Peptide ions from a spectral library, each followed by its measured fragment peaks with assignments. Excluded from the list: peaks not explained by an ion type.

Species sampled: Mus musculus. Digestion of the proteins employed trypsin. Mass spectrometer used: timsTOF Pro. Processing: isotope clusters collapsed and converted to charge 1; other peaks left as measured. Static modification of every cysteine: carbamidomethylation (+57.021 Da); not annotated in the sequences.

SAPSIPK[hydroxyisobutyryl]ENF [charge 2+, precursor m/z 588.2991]
280.164|3[internal PSI-H2O] 298.178|2[internal PSI] 325.148|4[b4-H2O] 343.161|2[b4]
428.251|3[a5] 438.232|24[b5-H2O] 441.234|2[internal PK[hydroxyisobutyryl]E] 456.245|9[b5]
535.284|1[b6-H2O] 555.275|10[internal PK[hydroxyisobutyryl]EN] 609.357|3[internal PSIPK[hydroxyisobutyryl]] 623.304|3[y4]
703.327|8[y5-NH3] 720.354|100[y5] 738.403|2[internal PSIPK[hydroxyisobutyryl]E] 749.415|2[b7-H2O]
767.425|2[b7] 833.443|1[y6] 878.457|2[b8-H2O] 896.475|1[b8]
999.518|3[y8-H2O] 1010.513|2[b9] 1017.519|6[y8] 1175.600|9[p]
Reliability: 0.90

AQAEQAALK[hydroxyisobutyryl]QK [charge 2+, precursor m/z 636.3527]
400.187|3[b4] 471.292|2[y3-H2O] 489.303|4[y3] 501.283|1[y8++]
511.207|1[b5-NH3] 528.243|3[b5] 599.282|4[b6] 602.386|3[y4]
673.422|7[y5] 744.465|16[y6] 855.498|1[y7-NH3] 872.516|6[y7]
979.529|2[b9-H2O] 997.537|1[b9] 1001.567|7[y8] 1072.603|13[y9]
1271.702|100[p]
Reliability: 0.90